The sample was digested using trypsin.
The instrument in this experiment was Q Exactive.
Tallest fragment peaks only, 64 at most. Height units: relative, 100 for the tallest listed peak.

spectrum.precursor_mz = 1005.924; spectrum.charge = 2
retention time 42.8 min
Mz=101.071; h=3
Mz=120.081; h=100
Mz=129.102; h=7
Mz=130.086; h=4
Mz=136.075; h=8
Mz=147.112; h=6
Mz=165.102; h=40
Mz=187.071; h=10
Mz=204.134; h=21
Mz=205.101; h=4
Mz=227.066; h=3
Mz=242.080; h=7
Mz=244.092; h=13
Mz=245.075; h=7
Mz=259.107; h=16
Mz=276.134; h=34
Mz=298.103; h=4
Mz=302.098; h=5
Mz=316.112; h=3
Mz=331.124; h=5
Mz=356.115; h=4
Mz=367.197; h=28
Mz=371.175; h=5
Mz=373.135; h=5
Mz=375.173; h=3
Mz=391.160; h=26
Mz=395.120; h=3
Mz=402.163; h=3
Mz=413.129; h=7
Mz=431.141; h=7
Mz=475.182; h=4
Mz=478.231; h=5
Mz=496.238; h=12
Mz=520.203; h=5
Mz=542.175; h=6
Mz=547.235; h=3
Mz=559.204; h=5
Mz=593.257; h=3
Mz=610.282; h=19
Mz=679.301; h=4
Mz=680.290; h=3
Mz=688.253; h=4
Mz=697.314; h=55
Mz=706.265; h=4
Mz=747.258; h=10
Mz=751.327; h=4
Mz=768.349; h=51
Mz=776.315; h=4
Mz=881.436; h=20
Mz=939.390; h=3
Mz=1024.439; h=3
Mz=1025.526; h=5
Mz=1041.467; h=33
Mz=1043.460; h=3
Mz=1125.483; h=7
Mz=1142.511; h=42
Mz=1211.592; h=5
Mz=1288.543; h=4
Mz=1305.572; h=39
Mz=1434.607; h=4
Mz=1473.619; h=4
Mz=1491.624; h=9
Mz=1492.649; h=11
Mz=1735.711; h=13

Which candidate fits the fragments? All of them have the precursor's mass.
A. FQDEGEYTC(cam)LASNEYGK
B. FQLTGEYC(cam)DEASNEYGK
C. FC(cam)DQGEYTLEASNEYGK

A, namely FQDEGEYTC(cam)LASNEYGK. b and y ions matched to peaks: 18 for A, 9 for B and 7 for C.

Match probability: 0.99
Fragment annotation: 147.112 (y1), 204.134 (y2), 367.197 (y3), 496.238 (y4), 610.282 (y5), 697.314 (y6), 768.349 (y7), 881.436 (y8), 1041.467 (y9), 1142.511 (y10), 1305.572 (y11), 1434.607 (y12), 1491.624 (y13), 1735.711 (y15), 276.134 (b2), 391.160 (b3), 520.203 (b4), 706.265 (b6), 129.102 (y1-H2O), 130.086 (y1-NH3), 478.231 (y4-H2O), 593.257 (y5-NH3), 679.301 (y6-H2O), 680.290 (y6-NH3), 751.327 (y7-NH3), 1024.439 (y9-NH3), 1125.483 (y10-NH3), 1288.543 (y11-NH3), 1473.619 (y13-H2O), 259.107 (b2-NH3), 688.253 (b6-H2O), 187.071 (int EG), 227.066 (int DE-H2O), 244.092 (int QD), 245.075 (int DE), 298.103 (int EGE-H2O), 302.098 (int DEG), 316.112 (int EGE), 331.124 (int SNE), 373.135 (int QDE), 402.163 (int ASNE), 431.141 (int DEGE), 101.071 (Q immonium), 120.081 (F immonium), 136.075 (Y immonium)